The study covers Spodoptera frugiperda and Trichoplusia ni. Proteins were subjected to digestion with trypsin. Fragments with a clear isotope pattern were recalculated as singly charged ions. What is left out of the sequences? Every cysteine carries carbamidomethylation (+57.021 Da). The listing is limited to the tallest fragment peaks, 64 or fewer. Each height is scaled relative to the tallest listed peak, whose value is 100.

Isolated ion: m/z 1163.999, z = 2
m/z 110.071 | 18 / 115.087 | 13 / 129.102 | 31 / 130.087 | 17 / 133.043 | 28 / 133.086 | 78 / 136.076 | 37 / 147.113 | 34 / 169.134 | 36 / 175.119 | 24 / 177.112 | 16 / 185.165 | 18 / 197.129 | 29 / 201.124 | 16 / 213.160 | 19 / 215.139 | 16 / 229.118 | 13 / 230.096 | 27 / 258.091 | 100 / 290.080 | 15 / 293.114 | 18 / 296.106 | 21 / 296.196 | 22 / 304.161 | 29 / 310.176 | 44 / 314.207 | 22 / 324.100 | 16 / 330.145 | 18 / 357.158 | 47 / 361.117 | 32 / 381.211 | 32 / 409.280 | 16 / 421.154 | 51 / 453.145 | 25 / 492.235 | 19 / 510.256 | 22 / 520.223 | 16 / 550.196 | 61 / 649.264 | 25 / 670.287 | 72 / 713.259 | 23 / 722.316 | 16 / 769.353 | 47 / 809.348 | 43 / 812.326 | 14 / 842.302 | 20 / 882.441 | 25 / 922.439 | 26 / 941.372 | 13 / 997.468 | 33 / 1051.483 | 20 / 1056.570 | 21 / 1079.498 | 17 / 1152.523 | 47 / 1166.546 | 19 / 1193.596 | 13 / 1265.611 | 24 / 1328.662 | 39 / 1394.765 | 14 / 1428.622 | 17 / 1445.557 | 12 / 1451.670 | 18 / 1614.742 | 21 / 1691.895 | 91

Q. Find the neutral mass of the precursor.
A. With 1.00728 as the proton mass, (m/z − 1.00728) × 2 = 2325.983 Da.

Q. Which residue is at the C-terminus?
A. Lysine, symbol K.

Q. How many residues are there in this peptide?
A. Its length is 18 residues.

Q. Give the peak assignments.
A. 129.102 = y1-H2O, 130.087 = y1-NH3, 133.043 = C(cam) immonium, 136.076 = Y immonium, 147.113 = y1, 169.134 = a2, 197.129 = b2, 310.176 = y2, 357.158 = b3, 361.117 = internal-CEA, 381.211 = y3, 421.154 = internal-PCY, 453.145 = internal-CYE, 510.256 = y4, 520.223 = b4, 550.196 = internal-PCYE, 649.264 = b5, 670.287 = y5, 713.259 = internal-PCYEY, 769.353 = y6, 812.326 = b6, 842.302 = internal-PCYEYE, 882.441 = y7, 941.372 = b7, 997.468 = y8, 1445.557 = b11, 1451.670 = y12-CH4SO, 1614.742 = y13-CH4SO

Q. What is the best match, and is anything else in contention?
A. VPCYEYEEM(ox)IDIVCEAYK [0.98]